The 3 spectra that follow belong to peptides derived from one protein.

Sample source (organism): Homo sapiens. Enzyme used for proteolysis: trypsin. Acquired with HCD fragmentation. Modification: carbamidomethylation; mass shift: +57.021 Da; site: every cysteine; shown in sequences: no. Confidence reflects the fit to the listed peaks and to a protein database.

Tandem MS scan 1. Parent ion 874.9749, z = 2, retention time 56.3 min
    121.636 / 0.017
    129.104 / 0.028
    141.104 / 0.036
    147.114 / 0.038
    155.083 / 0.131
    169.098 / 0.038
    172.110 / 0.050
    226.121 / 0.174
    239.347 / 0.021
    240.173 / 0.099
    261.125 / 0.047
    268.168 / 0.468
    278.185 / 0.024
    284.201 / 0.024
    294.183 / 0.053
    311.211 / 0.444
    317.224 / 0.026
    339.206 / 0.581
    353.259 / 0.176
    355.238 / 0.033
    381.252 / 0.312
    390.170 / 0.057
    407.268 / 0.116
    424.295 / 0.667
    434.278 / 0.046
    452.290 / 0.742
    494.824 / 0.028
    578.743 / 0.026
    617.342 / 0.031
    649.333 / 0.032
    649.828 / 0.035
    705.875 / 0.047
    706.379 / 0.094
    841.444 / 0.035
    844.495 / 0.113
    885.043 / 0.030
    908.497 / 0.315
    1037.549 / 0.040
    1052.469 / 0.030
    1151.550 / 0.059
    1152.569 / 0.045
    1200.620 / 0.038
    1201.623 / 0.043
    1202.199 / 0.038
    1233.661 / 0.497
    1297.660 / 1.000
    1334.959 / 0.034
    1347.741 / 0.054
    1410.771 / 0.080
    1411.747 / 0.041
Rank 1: APGLLPYEPFTM(+15.99)VAVK
Estimated probability: 0.99
Other candidates: -
Identified fragments: 129.10 = y1-H2O; 141.10 = a2; 147.11 = y1; 155.08 = int(PG); 169.10 = b2; 226.12 = b3; 261.13 = int(PY); 268.17 = int(PGL); 284.20 = int(GLL); 311.21 = a4; 317.22 = y3; 339.21 = b4; 381.25 = int(PGLL); 390.17 = int(PYE); 424.30 = a5; 434.28 = b5-H2O; 452.29 = b5; 649.33 = y11(2+); 705.88 = y12(2+); 841.44 = b8; 844.50 = y8-CH4SO; 908.50 = y8; 1037.55 = y9; 1233.66 = y11-CH4SO; 1297.66 = y11

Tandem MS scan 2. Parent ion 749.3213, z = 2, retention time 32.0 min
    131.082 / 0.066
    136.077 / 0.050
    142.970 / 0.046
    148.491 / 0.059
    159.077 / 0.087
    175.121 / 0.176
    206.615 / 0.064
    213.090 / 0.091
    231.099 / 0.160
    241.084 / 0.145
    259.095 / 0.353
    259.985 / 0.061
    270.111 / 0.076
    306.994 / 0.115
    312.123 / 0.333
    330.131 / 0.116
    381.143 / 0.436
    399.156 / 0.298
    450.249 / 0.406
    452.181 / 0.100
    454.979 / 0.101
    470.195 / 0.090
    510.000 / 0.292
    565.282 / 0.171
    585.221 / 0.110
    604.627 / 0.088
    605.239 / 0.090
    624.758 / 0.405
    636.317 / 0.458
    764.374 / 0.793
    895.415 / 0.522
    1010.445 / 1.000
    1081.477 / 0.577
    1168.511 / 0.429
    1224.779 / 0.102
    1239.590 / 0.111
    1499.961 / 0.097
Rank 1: EEASADMQADFQR
Estimated probability: 0.99
Other candidates: -
Identified fragments: 131.08 = int(AS-CO); 159.08 = int(AS); 175.12 = y1; 231.10 = a2; 241.08 = b2-H2O; 259.10 = b2; 312.12 = b3-H2O; 330.13 = b3; 399.16 = b4-H2O; 450.25 = y3; 470.20 = b5-H2O; 565.28 = y4; 585.22 = b6-H2O; 636.32 = y5; 764.37 = y6; 895.42 = y7; 1010.45 = y8; 1081.48 = y9; 1168.51 = y10

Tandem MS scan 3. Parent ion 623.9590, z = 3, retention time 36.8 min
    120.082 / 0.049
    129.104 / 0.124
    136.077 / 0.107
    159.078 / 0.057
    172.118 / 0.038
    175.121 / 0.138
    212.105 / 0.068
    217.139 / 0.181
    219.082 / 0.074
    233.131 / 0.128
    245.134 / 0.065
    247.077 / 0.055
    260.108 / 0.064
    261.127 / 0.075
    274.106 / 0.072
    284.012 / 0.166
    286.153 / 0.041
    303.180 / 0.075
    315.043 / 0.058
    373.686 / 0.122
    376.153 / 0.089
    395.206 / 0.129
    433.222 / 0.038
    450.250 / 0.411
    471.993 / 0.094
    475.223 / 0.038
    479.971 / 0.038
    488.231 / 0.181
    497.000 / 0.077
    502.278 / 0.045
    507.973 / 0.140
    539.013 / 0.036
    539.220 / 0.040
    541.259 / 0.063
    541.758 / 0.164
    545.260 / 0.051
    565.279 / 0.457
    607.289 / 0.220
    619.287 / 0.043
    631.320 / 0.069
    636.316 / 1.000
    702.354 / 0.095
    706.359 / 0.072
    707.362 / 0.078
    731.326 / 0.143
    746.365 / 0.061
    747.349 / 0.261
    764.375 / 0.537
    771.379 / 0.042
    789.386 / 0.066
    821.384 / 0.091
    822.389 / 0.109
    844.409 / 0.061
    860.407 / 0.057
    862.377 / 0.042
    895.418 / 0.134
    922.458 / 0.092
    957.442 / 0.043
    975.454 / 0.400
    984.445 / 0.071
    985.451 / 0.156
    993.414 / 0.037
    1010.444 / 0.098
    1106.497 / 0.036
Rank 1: MLKEEASADMQADFQR
Estimated probability: 0.99
Other candidates: -
Identified fragments: 120.08 = imm(F); 159.08 = int(AS); 175.12 = y1; 217.14 = a2; 219.08 = int(DM-CO); 245.13 = b2; 247.08 = int(DM); 260.11 = int(MQ); 274.11 = int(SAD); 286.15 = y2-NH3; 303.18 = y2; 373.69 = y6-H2O(2+); 433.22 = y3-NH3; 450.25 = y3; 488.23 = b9(2+); 502.28 = b4; 565.28 = y4; 619.29 = y5-NH3; 631.32 = b5; 636.32 = y5; 702.35 = b6; 746.37 = y6-H2O; 747.35 = y6-NH3; 764.38 = y6; 771.38 = b7-H2O; 789.39 = b7; 895.42 = y7; 957.44 = b9-H2O; 975.45 = b9; 993.41 = y8-NH3; 1010.44 = y8; 1106.50 = b10

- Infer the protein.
  Muscle, skeletal receptor tyrosine-protein kinase (MUSK, O15146).

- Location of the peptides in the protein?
  APGLLPYEPFTMVAVK (594-609), MLKEEASADMQADFQR (610-625), EEASADMQADFQR (613-625).

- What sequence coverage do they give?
  The covered part amounts to 32 of 869 residues (4%).